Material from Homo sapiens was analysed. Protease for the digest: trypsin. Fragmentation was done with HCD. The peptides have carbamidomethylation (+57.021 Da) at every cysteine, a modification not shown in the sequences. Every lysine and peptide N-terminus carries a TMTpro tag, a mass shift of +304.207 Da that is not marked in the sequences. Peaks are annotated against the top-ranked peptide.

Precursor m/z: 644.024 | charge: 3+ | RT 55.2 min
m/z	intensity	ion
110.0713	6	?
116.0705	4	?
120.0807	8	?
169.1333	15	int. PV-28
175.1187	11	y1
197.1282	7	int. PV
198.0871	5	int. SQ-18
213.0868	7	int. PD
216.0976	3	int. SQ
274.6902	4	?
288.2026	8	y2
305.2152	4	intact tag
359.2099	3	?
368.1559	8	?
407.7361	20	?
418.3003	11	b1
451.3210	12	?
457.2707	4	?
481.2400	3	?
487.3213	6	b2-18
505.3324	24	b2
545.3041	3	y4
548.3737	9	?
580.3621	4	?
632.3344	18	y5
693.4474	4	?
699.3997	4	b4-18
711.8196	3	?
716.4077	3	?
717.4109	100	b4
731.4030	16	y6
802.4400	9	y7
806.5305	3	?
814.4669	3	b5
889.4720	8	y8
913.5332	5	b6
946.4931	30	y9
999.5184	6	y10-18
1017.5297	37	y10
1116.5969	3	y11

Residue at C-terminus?
Arginine (R)

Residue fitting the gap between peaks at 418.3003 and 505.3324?
Observed difference: 87.0321. Matching residue: serine (S). Residue mass: 87.0320.

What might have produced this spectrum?
* LSPDPVAGSAVSQELR: very high

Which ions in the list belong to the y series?
y1, y2, y4, y5, y6, y7, y8, y9, y10 and y11.

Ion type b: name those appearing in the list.
b1, b2, b4, b5 and b6.